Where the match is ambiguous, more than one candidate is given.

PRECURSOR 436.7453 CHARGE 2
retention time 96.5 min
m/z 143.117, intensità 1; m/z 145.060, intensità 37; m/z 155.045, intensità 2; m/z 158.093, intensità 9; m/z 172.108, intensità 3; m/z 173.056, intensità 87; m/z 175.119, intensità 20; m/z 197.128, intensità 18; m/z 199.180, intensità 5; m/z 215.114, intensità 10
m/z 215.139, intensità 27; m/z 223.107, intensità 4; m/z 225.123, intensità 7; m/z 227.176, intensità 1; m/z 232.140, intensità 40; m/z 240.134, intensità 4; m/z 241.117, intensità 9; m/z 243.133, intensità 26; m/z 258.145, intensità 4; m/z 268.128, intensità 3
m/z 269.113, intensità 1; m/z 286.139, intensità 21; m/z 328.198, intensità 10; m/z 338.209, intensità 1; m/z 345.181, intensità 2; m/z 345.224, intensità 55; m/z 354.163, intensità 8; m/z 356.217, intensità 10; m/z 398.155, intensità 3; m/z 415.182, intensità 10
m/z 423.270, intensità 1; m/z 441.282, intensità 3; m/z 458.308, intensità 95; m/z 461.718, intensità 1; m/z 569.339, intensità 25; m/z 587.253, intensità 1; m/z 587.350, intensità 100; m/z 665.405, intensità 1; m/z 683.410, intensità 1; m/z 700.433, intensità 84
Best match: [Carbamyl]-ELELLGR
ID confidence: fairly confident
Chemical formula: C37H65N11O13
Bonds covered: 6 of 6
Precursor neutral mass: 871.476 Da
Labelled peaks:
a1+ 145.060
y1-NH3+ 158.093
b1+ 173.056
y1+ 175.119
internal LL-CO 199.180
y2-NH3+ 215.114
internal LE-CO 215.139
internal LE-H2O 225.123
internal LL 227.176
y2+ 232.140
internal LE 243.133
a2+ 258.145
b2-H2O+ 268.128
b2+ 286.139
y3-NH3+ 328.198
internal LEL-H2O 338.209
y3+ 345.224
internal LEL 356.217
b3+ 415.182
y4-NH3+ 441.282
y4+ 458.308
y5-H2O+ 569.339
y5+ 587.350
y6-NH3+ 683.410
y6+ 700.433

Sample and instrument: The sample comes from Rattus norvegicus. Enzymatic digestion was performed using trypsin. Instrument and fragmentation method: Q Exactive, HCD.